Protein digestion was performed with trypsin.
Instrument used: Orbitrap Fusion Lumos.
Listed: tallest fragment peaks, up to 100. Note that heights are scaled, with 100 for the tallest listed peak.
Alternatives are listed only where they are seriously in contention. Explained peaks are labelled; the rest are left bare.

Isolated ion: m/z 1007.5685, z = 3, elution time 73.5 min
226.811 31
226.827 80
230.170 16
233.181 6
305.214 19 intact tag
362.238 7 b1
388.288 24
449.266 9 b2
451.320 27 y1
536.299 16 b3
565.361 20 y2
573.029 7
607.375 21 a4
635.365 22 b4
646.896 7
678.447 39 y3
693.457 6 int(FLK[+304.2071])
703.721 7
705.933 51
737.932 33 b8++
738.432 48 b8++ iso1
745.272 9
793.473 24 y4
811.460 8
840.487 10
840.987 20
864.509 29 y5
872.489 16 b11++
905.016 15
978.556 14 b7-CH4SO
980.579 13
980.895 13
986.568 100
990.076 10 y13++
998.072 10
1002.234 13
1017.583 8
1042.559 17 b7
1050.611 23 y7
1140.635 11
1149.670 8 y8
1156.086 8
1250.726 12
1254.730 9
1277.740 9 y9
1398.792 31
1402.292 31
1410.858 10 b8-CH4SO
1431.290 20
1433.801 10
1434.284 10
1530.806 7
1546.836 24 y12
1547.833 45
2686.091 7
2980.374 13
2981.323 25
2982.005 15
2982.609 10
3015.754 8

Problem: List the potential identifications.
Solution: [+304.2071]-GSSVM[+15.9949]FLK[+304.2071]PGDQVSVADLNK[+304.2071]
Confidence: 99%
Close rivals: none found

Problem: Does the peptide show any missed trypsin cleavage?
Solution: No site was missed.

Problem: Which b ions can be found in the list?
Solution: b1, b2, b3, b4, b7, b8 and b11.

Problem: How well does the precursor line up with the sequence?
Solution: The calculated value is m/z 1007.5684, and the resulting error is +0.1 ppm.

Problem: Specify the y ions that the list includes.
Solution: y1, y2, y3, y4, y5, y7, y8, y9, y12 and y13.